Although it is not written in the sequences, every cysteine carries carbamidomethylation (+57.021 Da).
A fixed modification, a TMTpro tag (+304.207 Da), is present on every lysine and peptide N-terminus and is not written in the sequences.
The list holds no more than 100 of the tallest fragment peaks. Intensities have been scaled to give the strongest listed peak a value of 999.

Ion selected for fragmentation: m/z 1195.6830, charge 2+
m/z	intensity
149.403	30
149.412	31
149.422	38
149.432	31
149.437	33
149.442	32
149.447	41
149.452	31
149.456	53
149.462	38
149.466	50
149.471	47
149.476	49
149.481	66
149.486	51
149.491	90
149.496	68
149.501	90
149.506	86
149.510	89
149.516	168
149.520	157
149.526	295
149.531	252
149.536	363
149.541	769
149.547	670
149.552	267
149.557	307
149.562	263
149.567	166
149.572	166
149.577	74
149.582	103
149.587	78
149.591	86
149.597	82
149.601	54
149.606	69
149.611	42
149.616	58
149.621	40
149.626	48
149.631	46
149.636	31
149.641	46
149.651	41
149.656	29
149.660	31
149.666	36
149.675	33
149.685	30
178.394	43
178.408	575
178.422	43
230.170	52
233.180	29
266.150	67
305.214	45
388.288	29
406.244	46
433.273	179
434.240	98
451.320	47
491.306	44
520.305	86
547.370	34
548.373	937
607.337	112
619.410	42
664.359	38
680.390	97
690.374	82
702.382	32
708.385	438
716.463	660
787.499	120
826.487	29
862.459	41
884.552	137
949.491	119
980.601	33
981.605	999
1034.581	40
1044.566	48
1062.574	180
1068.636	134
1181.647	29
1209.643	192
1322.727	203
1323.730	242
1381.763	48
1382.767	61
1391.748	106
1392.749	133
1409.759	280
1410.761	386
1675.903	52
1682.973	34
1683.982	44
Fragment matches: 451.32 y1+ +K | 548.37 y2+ +P | 619.41 y3+ +A | 716.46 y4+ +P | 787.50 y5+ +A | 884.55 y6+ +P | 981.61 y7+ +P | 1068.64 y8+ +S | 1682.97 y14+ | 433.27 b1+ +Q | 520.31 b2+ +S | 607.34 b3+ +S | 708.39 b4+ +T | 862.46 b6+ +PG | 949.49 b7+ +S | 1062.57 b8+ +L | 1209.64 b9+ +F | 1322.73 b10+ +L | 1409.76 b11+ +S | 690.37 b4-H2O+ | 1044.57 b8-H2O+ | 1391.75 b11-H2O+ | 680.39 a4+ | 1034.58 a8+ | 1181.65 a9+ | 1381.76 a11+ | 266.15 int. PPA | 434.24 int. PPAPA | 305.21 cleaved tag | 1323.73 b10+ isotope | 1382.77 a11+ isotope | 1392.75 b11-H2O+ isotope | 1410.76 b11+ isotope | 1683.98 y14+ isotope
Top hit: QSSTPGSLFLSPPAPAPK
Estimated confidence: confident
PTMs: only the fixed ones
Molecular formula: C97[13C]14H178N22[15N]4O31
Share of listed intensity explained: 48%
From protein: Serine/threonine-protein kinase WNK1 (WNK1, Q9H4A3)
Position in protein: 9-26
Precursor neutral mass: 2389.351 Da
Order not fixed by the main ion series: P5-G6

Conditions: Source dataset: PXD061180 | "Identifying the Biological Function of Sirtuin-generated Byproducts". Sample from Homo sapiens. Recorded for this sample: strain: HCT116; material: cell lysate; extract: soluble fraction after 48-58 °C heat gradient; multiplexed treatments: water control, O-acetyl-ADP-ribose, ADP-ribose, nicotinamide, NAD, AMP (1 mM each). The peptides come from proteins digested with trypsin. Mass spectrometer: Orbitrap Fusion Lumos. Fragmentation method: HCD.